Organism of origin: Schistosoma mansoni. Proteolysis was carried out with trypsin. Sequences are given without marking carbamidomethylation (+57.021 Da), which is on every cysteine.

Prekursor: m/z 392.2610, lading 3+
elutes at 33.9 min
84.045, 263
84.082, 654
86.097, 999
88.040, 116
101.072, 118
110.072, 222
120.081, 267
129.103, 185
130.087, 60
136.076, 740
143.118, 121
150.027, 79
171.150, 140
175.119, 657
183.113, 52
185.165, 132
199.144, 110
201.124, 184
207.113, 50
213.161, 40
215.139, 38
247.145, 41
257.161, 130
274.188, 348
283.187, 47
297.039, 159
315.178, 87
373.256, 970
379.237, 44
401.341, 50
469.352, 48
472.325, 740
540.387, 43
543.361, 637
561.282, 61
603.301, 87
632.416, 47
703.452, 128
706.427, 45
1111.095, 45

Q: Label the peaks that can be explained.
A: imm(L/I) at 86.097, y3 at 373.256, imm(Y) at 136.076, y4 at 472.325, y1 at 175.119, imm(K-NH3) at 84.082, y5 at 543.361, y2 at 274.188, b2^2 at 129.103, internal-VV-CO at 171.150, internal-VL-CO at 185.165, y2-NH3 at 257.161, b6 at 703.452, internal-VV at 199.144, b4 at 469.352, b5 at 632.416, y6 at 706.427, internal-VL at 213.161

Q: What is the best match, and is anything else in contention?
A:
#1 KKVLYAVVVR 99%

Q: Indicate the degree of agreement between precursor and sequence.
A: Calc. m/z 392.2605, error +1.2 ppm.